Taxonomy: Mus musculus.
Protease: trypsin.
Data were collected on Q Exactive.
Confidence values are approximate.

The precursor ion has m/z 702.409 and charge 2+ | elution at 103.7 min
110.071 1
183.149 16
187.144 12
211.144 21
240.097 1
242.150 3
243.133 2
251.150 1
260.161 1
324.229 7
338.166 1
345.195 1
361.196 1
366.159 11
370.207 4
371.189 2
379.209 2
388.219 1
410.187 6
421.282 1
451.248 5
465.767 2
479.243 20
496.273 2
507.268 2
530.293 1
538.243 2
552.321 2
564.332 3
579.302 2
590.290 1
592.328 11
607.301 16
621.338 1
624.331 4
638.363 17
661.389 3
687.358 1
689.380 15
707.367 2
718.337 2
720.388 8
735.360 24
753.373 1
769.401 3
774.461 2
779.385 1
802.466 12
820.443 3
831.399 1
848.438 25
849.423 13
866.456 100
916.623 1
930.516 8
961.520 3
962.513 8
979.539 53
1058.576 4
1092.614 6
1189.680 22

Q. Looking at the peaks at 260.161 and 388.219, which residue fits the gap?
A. Peak-to-peak difference 128.058; matches glutamine (Q), residue mass 128.059.

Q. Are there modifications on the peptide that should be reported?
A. Nope.

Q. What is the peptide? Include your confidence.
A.
1) TIPIIPMHIQQL (confidence 99%)

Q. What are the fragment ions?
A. 260.161: y2, 388.219: y3, 638.363: y5, 769.401: y6, 866.456: y7, 979.539: y8, 1092.614: y9, 1189.680: y10, 242.150: y2-H2O, 243.133: y2-NH3, 370.207: y3-H2O, 371.189: y3-NH3, 621.338: y5-NH3, 849.423: y7-NH3, 962.513: y8-NH3, 187.144: a2, 183.149: IP-CO internal, 211.144: IP internal, 251.150: HI internal, 324.229: IPI internal, 366.159: PMH internal, 379.209: HIQ internal, 421.282: PIIP internal, 479.243: IPMH internal, 507.268: HIQQ internal, 552.321: PIIPM internal, 607.301: PMHIQ internal, 689.380: PIIPMH internal, 735.360: PMHIQQ internal, 110.071: imm(H)

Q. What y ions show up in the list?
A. y2, y3, y5, y6, y7, y8, y9 and y10.

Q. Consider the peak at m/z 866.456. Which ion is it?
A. Assignment for m/z 866.456: y7, i.e. the last 7 residues (PMHIQQL), charge 1+.